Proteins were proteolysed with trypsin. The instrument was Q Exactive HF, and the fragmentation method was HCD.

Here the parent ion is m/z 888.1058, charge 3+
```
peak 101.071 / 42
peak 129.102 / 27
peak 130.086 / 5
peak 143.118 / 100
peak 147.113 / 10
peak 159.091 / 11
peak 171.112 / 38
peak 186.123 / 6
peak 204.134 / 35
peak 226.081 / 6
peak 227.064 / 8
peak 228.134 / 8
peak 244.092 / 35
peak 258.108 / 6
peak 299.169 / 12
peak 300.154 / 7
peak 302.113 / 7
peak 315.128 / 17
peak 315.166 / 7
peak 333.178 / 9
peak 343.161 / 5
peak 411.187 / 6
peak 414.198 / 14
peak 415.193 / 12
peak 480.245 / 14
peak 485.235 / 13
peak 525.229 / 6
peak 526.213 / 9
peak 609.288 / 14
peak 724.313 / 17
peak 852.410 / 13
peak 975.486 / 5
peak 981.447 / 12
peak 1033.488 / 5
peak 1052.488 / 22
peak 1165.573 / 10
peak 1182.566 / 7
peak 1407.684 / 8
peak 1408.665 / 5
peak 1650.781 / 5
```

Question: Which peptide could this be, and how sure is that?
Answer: AVQDALDWLDKNQLAEKDEFEGK - very high

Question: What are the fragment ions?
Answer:
101.07: imm(Q)
129.10: y1-H2O+
130.09: y1-NH3+
143.12: a2+
147.11: y1+
159.09: imm(W)
171.11: b2+
186.12: y2-H2O+
204.13: y2+
228.13: internal-VQ
244.09: internal-QD
299.17: b3+
300.15: internal-DAL
302.11: internal-DW
315.13: internal-QDA
315.17: y3-H2O+
333.18: y3+
343.16: internal-VQD
414.20: b4+
480.25: y4+
485.24: b5+
609.29: y5+
724.31: y6+
852.41: y7+
975.49: y16++
981.45: y8+
1052.49: y9+
1165.57: y10+
1182.57: y20++
1407.68: y12+
1650.78: y14+

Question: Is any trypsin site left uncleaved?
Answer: After K11 and K17; 2 in total.

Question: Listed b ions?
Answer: b2, b3, b4 and b5.

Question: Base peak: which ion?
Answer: m/z 143.118 is a2+: the first 2 residues (AV), charge 1+, minus CO.